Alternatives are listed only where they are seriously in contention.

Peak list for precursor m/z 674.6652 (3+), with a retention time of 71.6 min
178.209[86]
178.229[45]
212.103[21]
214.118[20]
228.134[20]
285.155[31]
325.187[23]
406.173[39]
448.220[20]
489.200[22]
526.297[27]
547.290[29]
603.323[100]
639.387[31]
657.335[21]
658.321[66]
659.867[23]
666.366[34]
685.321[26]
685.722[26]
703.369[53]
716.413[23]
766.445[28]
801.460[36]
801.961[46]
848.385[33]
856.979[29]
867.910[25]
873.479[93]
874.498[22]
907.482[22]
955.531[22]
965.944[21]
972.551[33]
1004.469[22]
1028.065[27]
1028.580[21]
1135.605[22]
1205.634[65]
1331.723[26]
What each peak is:
873.479  y_7
703.369  y_5
666.366  y_11(2+)
972.551  y_8
285.155  int GIN
1331.723  y_11
1135.605  y_9
Rank 1: DSPDEFPVYVGINEAK[GG]K
Reliability: 0.55
Could also be: DSPDEFPVYVGINEAKK[GG] - 0.35
Protein match: Histone PARylation factor 1 (HPF1, Q9NWY4) | Location: 134-150 | Protein's organism: Homo sapiens

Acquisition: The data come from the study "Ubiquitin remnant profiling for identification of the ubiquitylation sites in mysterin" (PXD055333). Material from Homo sapiens was analysed. Conditions of this sample: strain: HEK293T; material: cells; genotype: mysterin RZ finger mutant (H4509A) overexpression; extract: K-ε-GG ubiquitin remnant peptide enrichment. The protein sample was treated with trypsin for digestion. Spectra from Orbitrap Fusion Lumos, fragmentation method HCD.